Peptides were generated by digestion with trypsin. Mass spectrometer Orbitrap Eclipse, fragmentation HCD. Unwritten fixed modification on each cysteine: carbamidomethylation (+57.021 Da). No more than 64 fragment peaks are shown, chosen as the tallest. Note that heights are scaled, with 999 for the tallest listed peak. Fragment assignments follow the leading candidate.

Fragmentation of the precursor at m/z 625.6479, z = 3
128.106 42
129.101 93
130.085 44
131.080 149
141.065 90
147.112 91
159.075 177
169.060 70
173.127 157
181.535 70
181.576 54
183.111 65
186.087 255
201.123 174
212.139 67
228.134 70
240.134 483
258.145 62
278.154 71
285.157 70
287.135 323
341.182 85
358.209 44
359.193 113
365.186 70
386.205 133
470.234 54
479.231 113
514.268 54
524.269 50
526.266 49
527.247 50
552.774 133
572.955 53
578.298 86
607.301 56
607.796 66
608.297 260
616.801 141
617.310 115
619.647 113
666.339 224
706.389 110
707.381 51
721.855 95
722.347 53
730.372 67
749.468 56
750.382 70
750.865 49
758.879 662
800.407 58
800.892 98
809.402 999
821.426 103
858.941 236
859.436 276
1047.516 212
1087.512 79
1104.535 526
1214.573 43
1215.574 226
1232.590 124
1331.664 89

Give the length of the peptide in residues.
Peptide length = 18 residues.

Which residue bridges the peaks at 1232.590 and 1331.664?
The residue matching the gap of 99.074 is valine (V), residue mass 99.068.

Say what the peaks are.
y1+ at 147.112, y2+ at 278.154, y3+ at 365.186, y4+ at 479.231, y5+ at 578.298, y6+ at 706.389, y7+ at 821.426, y9+ at 1047.516, y9++ at 524.269, y10+ at 1104.535, y10++ at 552.774, y11+ at 1232.590, y11++ at 616.801, y12+ at 1331.664, y12++ at 666.339, y13++ at 730.372, y14++ at 758.879, y15++ at 809.402, y16++ at 858.941, y16+++ at 572.955, b2+ at 159.075, b3+ at 258.145, b4+ at 359.193, y1-H2O+ at 129.101, y1-NH3+ at 130.085, y10-NH3+ at 1087.512, y11-H2O+ at 1214.573, y11-NH3+ at 1215.574, y11-H2O++ at 607.796, y11-NH3++ at 608.297, y13-NH3++ at 721.855, y15-H2O++ at 800.407, y15-NH3++ at 800.892, b2-H2O+ at 141.065, b3-H2O+ at 240.134, b4-H2O+ at 341.182, b6-H2O+ at 526.266, b6-NH3+ at 527.247, a2+ at 131.080, precursor-H2O+++ at 619.647, internal TV-CO at 173.127, internal TV-H2O at 183.111, internal GQ at 186.087, internal TV at 201.123, internal QV at 228.134, internal GQV at 285.157, internal TGQ at 287.135, internal VTGQ at 386.205, y16++ 13C at 859.436

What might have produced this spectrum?
#1 GTVTGQVQGPEDKVNSMK (99%)